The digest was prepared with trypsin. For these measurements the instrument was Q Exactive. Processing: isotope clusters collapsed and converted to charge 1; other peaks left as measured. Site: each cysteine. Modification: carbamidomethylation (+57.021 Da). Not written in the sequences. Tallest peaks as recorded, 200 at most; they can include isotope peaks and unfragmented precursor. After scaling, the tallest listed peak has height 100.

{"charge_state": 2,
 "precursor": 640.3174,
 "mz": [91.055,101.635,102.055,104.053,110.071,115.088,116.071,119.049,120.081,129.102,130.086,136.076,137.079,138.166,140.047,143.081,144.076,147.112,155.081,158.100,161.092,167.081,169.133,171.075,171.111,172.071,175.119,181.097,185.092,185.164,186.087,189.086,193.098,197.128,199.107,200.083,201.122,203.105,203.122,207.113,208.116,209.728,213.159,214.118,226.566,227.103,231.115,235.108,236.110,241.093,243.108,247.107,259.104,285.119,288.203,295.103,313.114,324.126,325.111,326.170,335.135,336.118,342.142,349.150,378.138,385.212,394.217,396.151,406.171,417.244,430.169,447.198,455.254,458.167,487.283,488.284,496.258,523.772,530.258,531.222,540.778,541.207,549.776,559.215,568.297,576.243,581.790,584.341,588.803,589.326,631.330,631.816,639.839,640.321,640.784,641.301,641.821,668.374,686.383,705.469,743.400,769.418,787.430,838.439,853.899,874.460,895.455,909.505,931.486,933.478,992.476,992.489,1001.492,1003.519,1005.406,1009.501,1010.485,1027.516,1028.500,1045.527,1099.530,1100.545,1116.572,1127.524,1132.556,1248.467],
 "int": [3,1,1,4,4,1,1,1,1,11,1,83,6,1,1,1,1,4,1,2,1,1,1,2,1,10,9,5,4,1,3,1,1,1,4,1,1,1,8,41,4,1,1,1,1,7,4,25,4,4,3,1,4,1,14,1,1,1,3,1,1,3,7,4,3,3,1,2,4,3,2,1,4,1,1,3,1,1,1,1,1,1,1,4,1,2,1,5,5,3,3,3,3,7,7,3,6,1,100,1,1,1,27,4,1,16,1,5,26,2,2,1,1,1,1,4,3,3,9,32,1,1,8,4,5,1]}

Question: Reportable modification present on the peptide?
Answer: No.

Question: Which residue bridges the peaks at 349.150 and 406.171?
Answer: gap=57.021; residue=glycine (G); residue mass=57.021

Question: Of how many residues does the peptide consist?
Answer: It contains 12 residues.

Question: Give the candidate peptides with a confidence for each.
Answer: YANGSTPTAELR - secure

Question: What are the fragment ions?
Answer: 102.06 imm E, 136.08 imm Y, 137.08 imm Y M+1, 144.08 NG-CO internal, 161.09 ST-CO internal, 171.08 ST-H2O internal, 171.11 TP-CO internal, 172.07 NG internal, 175.12 y1, 181.10 TP-H2O internal, 186.09 AN internal, 189.09 ST internal, 199.11 TP internal, 207.11 a2, 208.12 a2 M+1, 235.11 b2, 236.11 b2 M+1, 241.09 NGS-H2O internal, 243.11 ANG internal, 259.10 NGS internal, 288.20 y2, 349.15 b3, 385.21 y7-H2O(2+), 394.22 y7(2+), 406.17 b4, 417.24 y3, 488.28 y4, 549.78 y11-H2O(2+), 576.24 b6-H2O, 589.33 y5, 640.32 p(2+), 668.37 y6-H2O, 686.38 y6, 769.42 y7-H2O, 787.43 y7, 874.46 y8, 931.49 y9, 1027.52 y10-H2O, 1028.50 y10-NH3, 1045.53 y10, 1099.53 y11-NH3, 1116.57 y11

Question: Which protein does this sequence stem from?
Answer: succinate dehydrogenase (NEMVEDRAFT_v1g113343, A7SCJ3), residues 482 to 493.